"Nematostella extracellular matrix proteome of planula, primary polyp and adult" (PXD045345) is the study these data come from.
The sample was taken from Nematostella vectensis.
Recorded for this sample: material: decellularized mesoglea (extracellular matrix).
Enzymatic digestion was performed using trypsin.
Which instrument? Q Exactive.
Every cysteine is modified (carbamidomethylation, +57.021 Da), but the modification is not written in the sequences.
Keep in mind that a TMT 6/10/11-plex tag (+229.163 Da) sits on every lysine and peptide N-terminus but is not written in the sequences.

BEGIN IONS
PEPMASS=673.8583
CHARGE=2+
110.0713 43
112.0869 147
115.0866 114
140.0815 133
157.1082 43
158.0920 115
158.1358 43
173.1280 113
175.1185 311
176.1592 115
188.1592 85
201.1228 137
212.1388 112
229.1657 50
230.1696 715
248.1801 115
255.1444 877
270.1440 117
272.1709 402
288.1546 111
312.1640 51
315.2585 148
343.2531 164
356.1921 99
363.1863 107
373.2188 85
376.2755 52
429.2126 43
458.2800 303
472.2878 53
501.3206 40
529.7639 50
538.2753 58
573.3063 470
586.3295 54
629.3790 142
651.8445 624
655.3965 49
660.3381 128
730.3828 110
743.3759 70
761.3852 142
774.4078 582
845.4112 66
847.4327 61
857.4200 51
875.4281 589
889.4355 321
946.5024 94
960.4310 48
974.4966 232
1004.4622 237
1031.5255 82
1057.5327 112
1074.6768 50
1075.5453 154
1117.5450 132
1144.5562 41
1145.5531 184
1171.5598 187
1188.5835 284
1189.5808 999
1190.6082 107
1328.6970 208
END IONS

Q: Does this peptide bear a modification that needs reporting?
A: No modification to report.

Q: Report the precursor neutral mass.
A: Multiplying (m/z − 1.00728) by 2 gives a neutral mass of 1345.702 Da.

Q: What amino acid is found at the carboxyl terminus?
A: Arginine, written R.

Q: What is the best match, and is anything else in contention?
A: LDDSTNVTPR, 99%

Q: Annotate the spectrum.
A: y1+ at 175.1185, y2+ at 272.1709, y3+ at 373.2188, y4+ at 472.2878, y5+ at 586.3295, y7+ at 774.4078, y8+ at 889.4355, y9+ at 1004.4622, b1+ at 343.2531, b2+ at 458.2800, b3+ at 573.3063, b4+ at 660.3381, b5+ at 761.3852, b6+ at 875.4281, b7+ at 974.4966, b8+ at 1075.5453, y1-H2O+ at 157.1082, y1-NH3+ at 158.0920, y2-NH3+ at 255.1444, y3-NH3+ at 356.1921, b5-H2O+ at 743.3759, b6-H2O+ at 857.4200, b8-H2O+ at 1057.5327, a1+ at 315.2585, a6+ at 847.4327, a7+ at 946.5024, int(VT-CO) at 173.1280, int(VT) at 201.1228, immonium R-NH3 at 112.0869, intact tag at 230.1696

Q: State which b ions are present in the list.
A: b1, b2, b3, b4, b5, b6, b7 and b8.

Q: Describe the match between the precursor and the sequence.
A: Error -1.5 ppm vs. calculated m/z 673.8593.